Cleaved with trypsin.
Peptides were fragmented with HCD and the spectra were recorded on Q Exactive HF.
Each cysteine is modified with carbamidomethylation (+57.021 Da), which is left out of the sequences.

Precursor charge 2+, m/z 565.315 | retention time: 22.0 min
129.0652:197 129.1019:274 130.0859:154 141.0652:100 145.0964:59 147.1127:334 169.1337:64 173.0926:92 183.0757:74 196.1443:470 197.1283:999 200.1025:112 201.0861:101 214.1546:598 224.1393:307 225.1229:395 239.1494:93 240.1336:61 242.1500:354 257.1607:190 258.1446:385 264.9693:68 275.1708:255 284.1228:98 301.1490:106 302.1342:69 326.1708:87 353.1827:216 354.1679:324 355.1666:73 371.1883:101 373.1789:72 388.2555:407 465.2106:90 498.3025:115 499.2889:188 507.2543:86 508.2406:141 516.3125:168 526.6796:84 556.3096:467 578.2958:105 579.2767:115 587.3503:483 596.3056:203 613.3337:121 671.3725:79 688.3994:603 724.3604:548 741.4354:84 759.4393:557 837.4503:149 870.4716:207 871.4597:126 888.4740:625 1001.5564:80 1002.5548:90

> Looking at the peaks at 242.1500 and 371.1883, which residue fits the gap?
For a gap of 129.0383, the match is glutamate (E), with residue mass 129.0426.

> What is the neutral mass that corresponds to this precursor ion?
The neutral mass is 1128.615 Da, from (m/z − 1.00728) × 2.

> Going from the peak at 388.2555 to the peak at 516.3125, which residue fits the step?
Measured gap 128.0570 versus residue mass 128.0586: a match to glutamine (Q).

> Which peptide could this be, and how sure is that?
QLEATAQLQK (secure)

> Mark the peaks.
y1-H2O at 129.1019, y1-NH3 at 130.0859, int. AT-CO at 145.0964, y1 at 147.1127, int. AT at 173.0926, int. EA-H2O at 183.0757, int. AQ at 200.1025, int. EA at 201.0861, a2 at 214.1546, b2-H2O at 224.1393, b2-NH3 at 225.1229, b2 at 242.1500, y2-H2O at 257.1607, y2-NH3 at 258.1446, y2 at 275.1708, int. EAT-H2O at 284.1228, int. TAQ at 301.1490, int. EAT at 302.1342, b3-H2O at 353.1827, b3-NH3 at 354.1679, b3 at 371.1883, y3 at 388.2555, y4-H2O at 498.3025, y4-NH3 at 499.2889, y4 at 516.3125, precursor-H2O 2+ at 556.3096, y5 at 587.3503, b6-H2O at 596.3056, y6-NH3 at 671.3725, y6 at 688.3994, b7-H2O at 724.3604, y7 at 759.4393, b8-H2O at 837.4503, y8-H2O at 870.4716, y8-NH3 at 871.4597, y8 at 888.4740, y9 at 1001.5564, y9 isotope at 1002.5548

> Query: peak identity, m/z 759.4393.
Identity of m/z 759.4393: y7 - the last 7 residues (ATAQLQK), charge 1+.

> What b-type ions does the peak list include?
b2 and b3.